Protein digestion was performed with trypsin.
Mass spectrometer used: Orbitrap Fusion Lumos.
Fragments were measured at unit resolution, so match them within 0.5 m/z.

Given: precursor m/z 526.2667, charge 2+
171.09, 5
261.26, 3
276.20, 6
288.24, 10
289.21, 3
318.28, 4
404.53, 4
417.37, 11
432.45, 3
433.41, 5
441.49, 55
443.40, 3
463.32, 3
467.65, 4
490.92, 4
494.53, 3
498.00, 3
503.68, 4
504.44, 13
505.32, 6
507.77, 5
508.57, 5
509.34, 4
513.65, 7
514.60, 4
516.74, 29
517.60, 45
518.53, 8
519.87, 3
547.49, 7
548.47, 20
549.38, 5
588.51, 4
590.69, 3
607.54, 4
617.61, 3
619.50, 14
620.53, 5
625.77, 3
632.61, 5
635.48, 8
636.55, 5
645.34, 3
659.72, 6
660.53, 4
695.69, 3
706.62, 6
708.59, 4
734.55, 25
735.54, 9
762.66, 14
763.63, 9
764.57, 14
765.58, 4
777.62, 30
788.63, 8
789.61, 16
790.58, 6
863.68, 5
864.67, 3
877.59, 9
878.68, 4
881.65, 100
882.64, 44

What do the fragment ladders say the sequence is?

The precursor ion at m/z 526.2667 carries charge 2+, so its neutral mass is 1050.519 Da.

y ions in order from the C-terminus, measured from water plus a proton (19.018):
y2 288.24: +269.22 = a mass that would fit L/I + R
y3 417.37: +129.13 = E
y4 548.47: +131.10 = M
y5 619.50: +71.03 = A
y6 734.55: +115.05 = D
y7 881.65: +147.10 = F
Intact peptide (MH+) less the final y ion: 169.88 = a mass that would fit A + V, or G + L/I

We read the b series from the N-terminus, starting from a proton (1.007):
b? 318.28: +317.27 = a mass that would fit M + W
b? 433.41: +115.13 = D
b? 504.44: +71.03 = A
b? 635.48: +131.04 = M
b? 764.57: +129.09 = E
b? 877.59: +113.02 = L/I
From the end of the b ladder to the whole peptide (MH+, less water): 155.93 = R

Result: [169.88 Da]FDAMELR, incomplete where a mass is shown. Read L as L or I.

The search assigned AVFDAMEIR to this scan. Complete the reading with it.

- AV: calculated 170.106, observed 169.88
Whole peptide: calculated 1050.517 Da, measured 1050.519.

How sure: very high
Fragment ions: 288.24 y2; 318.28 b3; 417.37 y3; 433.41 b4; 441.49 y7^2+; 490.92 y8^2+; 504.44 b5; 517.60 precursor-18^2+; 548.47 y4; 549.38 y4 13C; 619.50 y5; 620.53 y5 13C; 635.48 b6; 734.55 y6; 735.54 y6 13C; 764.57 b7; 765.58 b7 13C; 877.59 b8; 878.68 b8 13C; 881.65 y7; 882.64 y7 13C